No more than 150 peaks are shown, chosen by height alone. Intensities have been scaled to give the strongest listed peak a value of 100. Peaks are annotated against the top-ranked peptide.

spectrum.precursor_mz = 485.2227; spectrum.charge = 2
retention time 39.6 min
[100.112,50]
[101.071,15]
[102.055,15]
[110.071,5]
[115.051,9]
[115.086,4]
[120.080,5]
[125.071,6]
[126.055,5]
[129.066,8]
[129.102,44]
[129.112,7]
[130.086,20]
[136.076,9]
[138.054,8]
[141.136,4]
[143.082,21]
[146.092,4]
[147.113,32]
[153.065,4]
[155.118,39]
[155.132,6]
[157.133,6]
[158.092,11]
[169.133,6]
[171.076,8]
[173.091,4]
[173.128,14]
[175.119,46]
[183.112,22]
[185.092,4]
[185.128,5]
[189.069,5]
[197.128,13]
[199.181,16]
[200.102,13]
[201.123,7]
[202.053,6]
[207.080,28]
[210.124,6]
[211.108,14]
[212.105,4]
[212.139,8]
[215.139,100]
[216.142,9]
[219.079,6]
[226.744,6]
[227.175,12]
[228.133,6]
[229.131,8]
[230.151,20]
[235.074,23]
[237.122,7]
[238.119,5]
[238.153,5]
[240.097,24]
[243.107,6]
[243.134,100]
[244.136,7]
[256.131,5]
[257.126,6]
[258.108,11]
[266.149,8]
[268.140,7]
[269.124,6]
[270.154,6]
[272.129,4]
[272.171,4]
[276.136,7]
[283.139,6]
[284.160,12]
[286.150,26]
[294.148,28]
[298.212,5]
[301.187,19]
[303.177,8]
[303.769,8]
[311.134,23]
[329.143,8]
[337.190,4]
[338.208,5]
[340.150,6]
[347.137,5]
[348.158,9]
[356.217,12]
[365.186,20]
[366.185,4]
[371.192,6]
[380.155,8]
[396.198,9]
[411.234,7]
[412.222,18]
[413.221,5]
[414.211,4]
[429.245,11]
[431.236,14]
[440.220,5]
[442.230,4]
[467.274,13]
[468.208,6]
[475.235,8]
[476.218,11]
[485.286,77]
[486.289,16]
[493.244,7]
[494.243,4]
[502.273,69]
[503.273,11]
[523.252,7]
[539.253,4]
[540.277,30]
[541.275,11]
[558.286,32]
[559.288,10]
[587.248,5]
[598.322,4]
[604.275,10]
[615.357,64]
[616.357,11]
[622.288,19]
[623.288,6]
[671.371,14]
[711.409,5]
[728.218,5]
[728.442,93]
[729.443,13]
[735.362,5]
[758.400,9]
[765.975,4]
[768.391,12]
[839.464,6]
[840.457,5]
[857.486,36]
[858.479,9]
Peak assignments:
147.113 y1 +K
294.148 y2 +M[+15.9949]
365.186 y3 +A
493.244 y4 +Q
622.288 y5 +E
235.074 b2 +M[+15.9949]S
348.158 b3 +I
129.102 y1-H2O
130.086 y1-NH3
230.151 y2-CH4SO
276.136 y2-H2O
301.187 y3-CH4SO
429.245 y4-CH4SO
475.235 y4-H2O
558.286 y5-CH4SO
604.275 y5-H2O
671.371 y6-CH4SO
758.400 y7-CH4SO
171.076 b2-CH4SO
284.160 b3-CH4SO
587.248 b5-H2O
207.080 a2
476.218 precursor-H2O 2+
101.071 immonium Q
102.055 immonium E
494.243 y4 iso1
559.288 y5-CH4SO iso1
623.288 y5 iso1
Top candidate: M[+15.9949]SIEQAM[+15.9949]K, probability 0.90
Modifications: oxidation on M1 and oxidation on M7; Formula: C38H68N10O15S2; Calculated monoisotopic mass: 968.4307 Da; Share of listed intensity explained: 23%; Cleavages seen: 6 of 7; Neutral mass: 968.431 Da
Looks chimeric with: IELLAQQR [z=2] - y1 175.119, b2 243.134, y2 303.177, b3 356.217, y3 431.236, y4 502.273, y5 615.357, y6 728.442, y7 857.486

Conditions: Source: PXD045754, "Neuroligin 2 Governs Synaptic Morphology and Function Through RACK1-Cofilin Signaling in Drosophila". The sample was obtained from Drosophila melanogaster. Conditions of this sample: extract: affinity pull-down. The peptides come from proteins digested with trypsin. Which instrument and fragmentation? Q Exactive and HCD.